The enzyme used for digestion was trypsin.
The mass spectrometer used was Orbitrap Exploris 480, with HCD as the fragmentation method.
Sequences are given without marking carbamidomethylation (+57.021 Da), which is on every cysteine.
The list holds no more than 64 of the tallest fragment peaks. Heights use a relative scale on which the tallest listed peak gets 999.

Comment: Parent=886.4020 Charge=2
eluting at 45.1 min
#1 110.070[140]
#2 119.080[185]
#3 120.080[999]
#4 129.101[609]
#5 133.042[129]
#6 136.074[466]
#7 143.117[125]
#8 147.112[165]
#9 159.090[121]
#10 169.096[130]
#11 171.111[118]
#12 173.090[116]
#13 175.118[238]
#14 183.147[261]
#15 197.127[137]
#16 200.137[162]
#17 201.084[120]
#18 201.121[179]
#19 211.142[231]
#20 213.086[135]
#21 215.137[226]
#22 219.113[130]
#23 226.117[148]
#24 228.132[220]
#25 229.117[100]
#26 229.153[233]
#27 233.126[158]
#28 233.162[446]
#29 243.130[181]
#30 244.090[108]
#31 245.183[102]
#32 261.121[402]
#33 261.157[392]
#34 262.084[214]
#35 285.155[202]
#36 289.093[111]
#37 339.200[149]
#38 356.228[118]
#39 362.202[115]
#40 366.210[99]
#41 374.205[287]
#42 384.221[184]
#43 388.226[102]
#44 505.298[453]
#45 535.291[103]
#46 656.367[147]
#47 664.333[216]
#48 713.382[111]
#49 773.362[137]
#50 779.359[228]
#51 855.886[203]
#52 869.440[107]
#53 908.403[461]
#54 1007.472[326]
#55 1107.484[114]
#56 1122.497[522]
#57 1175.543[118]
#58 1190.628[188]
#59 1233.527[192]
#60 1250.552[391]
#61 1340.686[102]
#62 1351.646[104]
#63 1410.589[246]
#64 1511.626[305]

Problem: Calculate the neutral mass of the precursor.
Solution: With 1.00728 as the proton mass, (m/z − 1.00728) × 2 = 1770.789 Da.

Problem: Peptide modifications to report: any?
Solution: Negative.

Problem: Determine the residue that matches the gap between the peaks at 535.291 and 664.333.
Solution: For a gap of 129.042, the match is glutamate (E), with residue mass 129.043.

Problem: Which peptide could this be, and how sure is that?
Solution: FLTCQDVEDEFAAAR
Assignment confidence: 0.99
Alternative assignments: nothing close

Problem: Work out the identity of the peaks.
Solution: imm(F) at 120.080, imm(C(cam)) at 133.042, y1 at 175.118, a2 at 233.162, b2 at 261.157, b3 at 362.202, y4 at 388.226, y5 at 535.291, y6 at 664.333, y7 at 779.359, y8 at 908.403, y9 at 1007.472, y10 at 1122.497, y11-NH3 at 1233.527, y11 at 1250.552, y12 at 1410.589, y13 at 1511.626

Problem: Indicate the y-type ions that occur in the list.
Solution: y1, y4, y5, y6, y7, y8, y9, y10, y11, y12 and y13.

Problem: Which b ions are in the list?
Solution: b2 and b3.

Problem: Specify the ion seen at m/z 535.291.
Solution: You are looking at y5 at m/z 535.291, which corresponds to the last 5 residues (FAAAR), charge 1+.

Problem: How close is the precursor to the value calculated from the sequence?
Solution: Theoretical m/z 886.4014; mass error +0.6 ppm.